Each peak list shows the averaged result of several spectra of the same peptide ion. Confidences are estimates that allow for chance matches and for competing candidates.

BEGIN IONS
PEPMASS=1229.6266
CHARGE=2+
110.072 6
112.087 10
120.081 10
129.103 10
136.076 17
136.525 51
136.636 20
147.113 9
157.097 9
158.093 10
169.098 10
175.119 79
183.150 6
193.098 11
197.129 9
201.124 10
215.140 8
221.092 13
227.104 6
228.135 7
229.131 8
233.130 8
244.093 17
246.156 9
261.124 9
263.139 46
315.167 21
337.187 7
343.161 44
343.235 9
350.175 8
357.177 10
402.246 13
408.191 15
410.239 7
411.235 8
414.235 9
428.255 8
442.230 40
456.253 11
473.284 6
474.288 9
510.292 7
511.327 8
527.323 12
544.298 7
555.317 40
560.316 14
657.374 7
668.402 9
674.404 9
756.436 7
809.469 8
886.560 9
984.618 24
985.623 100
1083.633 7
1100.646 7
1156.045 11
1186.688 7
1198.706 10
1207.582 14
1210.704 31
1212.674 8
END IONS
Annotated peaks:
175.12,y1 +R
246.16,y2 +A
402.25,y4 +GV
473.28,y5 +A
560.32,y6 +S
984.62,y10
261.12,b2 +(prop)-GF
158.09,y1-17
229.13,y2-17
456.25,y5-17
233.13,a2
228.14,int. AGV
244.09,int. GAD
315.17,int. SAGV
343.16,int. GADV
112.09,imm R-17
120.08,imm F
Peptide: (prop)-GFSGEDATPALEGADVVLISAGVAR [high]
Formula: C107H172N28O38
Theoretical neutral mass: 2457.2387 Da
Matched intensity: 30%
Bond coverage: 7 of 24
Organism: Escherichia coli

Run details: Species of origin: Escherichia coli. The fragmentation method was HCD.